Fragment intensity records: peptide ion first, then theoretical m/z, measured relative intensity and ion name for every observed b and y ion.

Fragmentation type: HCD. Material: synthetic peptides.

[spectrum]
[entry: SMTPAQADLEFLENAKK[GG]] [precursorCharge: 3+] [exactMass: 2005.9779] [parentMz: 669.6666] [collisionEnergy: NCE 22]
Mz 219.080 Int 0.26 <b2>
Mz 261.156 Int 0.06 <y1>
Mz 320.127 Int 0.27 <b3>
Mz 389.251 Int 0.03 <y2>
Mz 408.732 Int 0.03 <y6²⁺>
Mz 460.288 Int 0.03 <y3>
Mz 482.267 Int 0.05 <y7²⁺>
Mz 574.331 Int 0.10 <y4>
Mz 616.276 Int 0.01 <b6>
Mz 660.843 Int 0.02 <y10²⁺>
Mz 696.362 Int 0.02 <y11²⁺>
Mz 703.373 Int 0.17 <y5>
Mz 760.391 Int 0.03 <y12²⁺>
Mz 795.910 Int 0.04 <y13²⁺>
Mz 816.457 Int 0.08 <y6>
Mz 844.436 Int 1.00 <y14²⁺>
Mz 894.960 Int 0.52 <y15²⁺>
Mz 963.526 Int 0.05 <y7>
Mz 1044.467 Int 0.03 <b10>
Mz 1092.568 Int 0.02 <y8>
Mz 1191.535 Int 0.02 <b11>

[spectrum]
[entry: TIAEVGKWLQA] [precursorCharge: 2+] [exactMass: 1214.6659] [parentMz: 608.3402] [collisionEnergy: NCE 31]
Mz 215.139 Int 1.00 <b2>
Mz 218.114 Int 0.21 <y2>
Mz 286.176 Int 0.24 <b3>
Mz 331.198 Int 0.05 <y3>
Mz 415.219 Int 0.29 <b4>
Mz 517.277 Int 0.10 <y4>
Mz 645.372 Int 0.09 <y5>
Mz 702.393 Int 0.43 <y6>
Mz 801.462 Int 0.45 <y7>
Mz 885.483 Int 0.14 <b8>
Mz 930.504 Int 0.19 <y8>
Mz 998.567 Int 0.14 <b9>
Mz 1001.541 Int 0.89 <y9>

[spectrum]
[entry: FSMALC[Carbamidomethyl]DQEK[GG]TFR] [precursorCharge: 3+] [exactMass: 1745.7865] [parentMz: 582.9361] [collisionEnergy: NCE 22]
Mz 175.119 Int 0.03 <y1>
Mz 235.108 Int 0.25 <b2>
Mz 322.187 Int 0.02 <y2>
Mz 333.190 Int 0.02 <y4²⁺>
Mz 366.148 Int 0.03 <b3>
Mz 423.235 Int 0.07 <y3>
Mz 437.185 Int 0.07 <b4>
Mz 461.741 Int 0.02 <y6²⁺>
Mz 519.254 Int 0.05 <y7²⁺>
Mz 550.269 Int 0.05 <b5>
Mz 599.269 Int 0.25 <y8²⁺>
Mz 655.812 Int 0.38 <y9²⁺>
Mz 665.373 Int 0.05 <y4>
Mz 691.330 Int 0.50 <y10²⁺>
Mz 756.850 Int 1.00 <y11²⁺>
Mz 794.416 Int 0.06 <y5>
Mz 800.366 Int 0.56 <y12²⁺>
Mz 825.327 Int 0.03 <b7>
Mz 922.474 Int 0.04 <y6>
Mz 1037.501 Int 0.04 <y7>
Mz 1197.532 Int 0.04 <y8>

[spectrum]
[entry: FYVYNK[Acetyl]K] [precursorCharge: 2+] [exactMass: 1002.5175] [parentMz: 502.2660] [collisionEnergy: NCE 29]
Mz 147.113 Int 0.04 <y1>
Mz 311.139 Int 0.42 <b2>
Mz 317.218 Int 0.13 <y2>
Mz 347.200 Int 0.02 <y5²⁺>
Mz 410.207 Int 0.04 <b3>
Mz 431.261 Int 0.19 <y3>
Mz 594.325 Int 0.59 <y4>
Mz 693.393 Int 1.00 <y5>
Mz 856.456 Int 0.23 <y6>

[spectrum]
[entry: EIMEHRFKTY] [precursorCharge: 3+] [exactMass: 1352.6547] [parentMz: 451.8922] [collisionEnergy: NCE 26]
Mz 182.081 Int 0.11 <y1>
Mz 243.134 Int 0.03 <b2>
Mz 283.129 Int 0.08 <y2>
Mz 357.700 Int 0.05 <y5²⁺>
Mz 426.230 Int 0.35 <y6²⁺>
Mz 490.751 Int 0.36 <y7²⁺>
Mz 536.274 Int 0.01 <b8²⁺>
Mz 556.271 Int 1.00 <y8²⁺>
Mz 558.292 Int 0.01 <y4>
Mz 586.798 Int 0.31 <b9²⁺>
Mz 612.813 Int 0.06 <y9²⁺>
Mz 714.393 Int 0.02 <y5>
Mz 851.452 Int 0.02 <y6>
Mz 980.495 Int 0.01 <y7>

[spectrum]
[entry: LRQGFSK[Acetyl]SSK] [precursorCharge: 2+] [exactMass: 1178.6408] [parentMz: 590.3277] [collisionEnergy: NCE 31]
Mz 147.113 Int 0.93 <y1>
Mz 234.145 Int 0.93 <y2>
Mz 270.192 Int 0.30 <b2>
Mz 321.177 Int 0.80 <y3>
Mz 473.759 Int 0.08 <b8²⁺>
Mz 491.282 Int 0.11 <y4>
Mz 533.786 Int 0.09 <y9²⁺>
Mz 578.314 Int 0.29 <y5>
Mz 602.341 Int 0.33 <b5>
Mz 689.373 Int 0.64 <b6>
Mz 725.383 Int 0.08 <y6>
Mz 782.404 Int 0.27 <y7>
Mz 859.478 Int 1.00 <b7>
Mz 910.463 Int 0.55 <y8>
Mz 946.510 Int 0.74 <b8>
Mz 1033.542 Int 0.63 <b9>

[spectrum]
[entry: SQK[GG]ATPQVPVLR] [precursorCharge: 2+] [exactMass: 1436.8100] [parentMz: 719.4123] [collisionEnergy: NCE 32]
Mz 175.119 Int 0.11 <y1>
Mz 216.098 Int 0.07 <b2>
Mz 458.236 Int 0.22 <b3>
Mz 484.324 Int 0.39 <y4>
Mz 529.273 Int 0.09 <b4>
Mz 583.393 Int 0.04 <y5>
Mz 611.867 Int 0.07 <y10²⁺>
Mz 630.321 Int 0.06 <b5>
Mz 711.451 Int 0.05 <y6>
Mz 808.504 Int 1.00 <y7>
Mz 909.552 Int 0.42 <y8>
Mz 954.500 Int 0.05 <b8>
Mz 980.589 Int 0.57 <y9>
Mz 1222.727 Int 0.19 <y10>

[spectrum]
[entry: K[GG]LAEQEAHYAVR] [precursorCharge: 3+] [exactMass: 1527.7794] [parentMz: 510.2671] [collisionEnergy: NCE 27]
Mz 175.119 Int 0.04 <y1>
Mz 274.187 Int 0.02 <y2>
Mz 323.177 Int 0.09 <y5²⁺>
Mz 345.224 Int 0.07 <y3>
Mz 356.229 Int 0.07 <b2>
Mz 358.696 Int 0.11 <y6²⁺>
Mz 407.209 Int 0.02 <b6²⁺>
Mz 423.217 Int 0.02 <y7²⁺>
Mz 427.266 Int 0.04 <b3>
Mz 487.246 Int 0.08 <y8²⁺>
Mz 508.288 Int 0.18 <y4>
Mz 511.257 Int 0.05 <b8²⁺>
Mz 551.767 Int 0.11 <y9²⁺>
Mz 556.309 Int 0.03 <b4>
Mz 587.286 Int 1.00 <y10²⁺>
Mz 592.788 Int 0.02 <b9²⁺>
Mz 628.307 Int 0.02 <b10²⁺>
Mz 643.828 Int 0.32 <y11²⁺>
Mz 645.347 Int 0.13 <y5>
Mz 677.841 Int 0.01 <b11²⁺>
Mz 684.367 Int 0.03 <b5>
Mz 716.384 Int 0.08 <y6>
Mz 813.410 Int 0.04 <b6>
Mz 845.426 Int 0.06 <y7>
Mz 884.447 Int 0.05 <b7>
Mz 973.485 Int 0.03 <y8>

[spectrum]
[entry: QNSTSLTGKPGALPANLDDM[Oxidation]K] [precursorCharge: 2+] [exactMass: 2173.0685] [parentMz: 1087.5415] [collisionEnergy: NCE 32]
Mz 147.113 Int 0.10 <y1>
Mz 243.109 Int 0.16 <b2>
Mz 294.148 Int 0.57 <y2>
Mz 330.141 Int 0.13 <b3>
Mz 409.175 Int 0.30 <y3>
Mz 431.188 Int 0.07 <b4>
Mz 518.221 Int 0.10 <b5>
Mz 524.202 Int 0.23 <y4>
Mz 637.286 Int 0.14 <y5>
Mz 732.352 Int 0.04 <b7>
Mz 751.329 Int 0.18 <y6>
Mz 772.393 Int 0.12 <y15²⁺>
Mz 789.374 Int 0.07 <b8>
Mz 822.366 Int 0.05 <y7>
Mz 917.469 Int 0.16 <b9>
Mz 919.419 Int 0.91 <y8>
Mz 966.491 Int 0.04 <y19²⁺>
Mz 1014.521 Int 0.04 <b10>
Mz 1032.503 Int 0.15 <y9>
Mz 1071.543 Int 0.04 <b11>
Mz 1103.540 Int 0.04 <y10>
Mz 1142.580 Int 0.05 <b12>
Mz 1160.562 Int 0.05 <y11>
Mz 1255.664 Int 0.22 <b13>
Mz 1257.614 Int 1.00 <y12>
Mz 1385.709 Int 0.07 <y13>
Mz 1442.731 Int 0.20 <y14>
Mz 1543.778 Int 0.13 <y15>
Mz 1743.895 Int 0.05 <y17>
Mz 1765.908 Int 0.05 <b18>
Mz 1880.935 Int 0.09 <b19>

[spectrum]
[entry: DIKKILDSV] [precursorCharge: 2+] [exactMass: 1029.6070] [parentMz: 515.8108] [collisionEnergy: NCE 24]
Mz 118.086 Int 0.04 <y1>
Mz 205.118 Int 0.19 <y2>
Mz 229.118 Int 0.13 <b2>
Mz 320.145 Int 0.07 <y3>
Mz 356.242 Int 0.01 <b6²⁺>
Mz 357.213 Int 0.01 <b3>
Mz 401.755 Int 0.25 <y7²⁺>
Mz 413.755 Int 0.16 <b7²⁺>
Mz 433.229 Int 0.03 <y4>
Mz 457.271 Int 0.13 <b8²⁺>
Mz 458.297 Int 1.00 <y8²⁺>
Mz 485.308 Int 0.05 <b4>
Mz 546.313 Int 0.02 <y5>
Mz 598.392 Int 0.09 <b5>
Mz 674.408 Int 0.14 <y6>
Mz 711.476 Int 0.14 <b6>
Mz 802.503 Int 0.35 <y7>
Mz 826.503 Int 0.14 <b7>
Mz 913.535 Int 0.03 <b8>

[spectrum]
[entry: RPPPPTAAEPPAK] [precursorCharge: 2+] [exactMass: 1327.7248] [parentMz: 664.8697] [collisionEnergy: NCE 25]
Mz 412.255 Int 1.00 <y4>
Mz 586.819 Int 0.09 <y12²⁺>
Mz 917.484 Int 0.91 <b9>
Mz 1172.631 Int 0.18 <y12>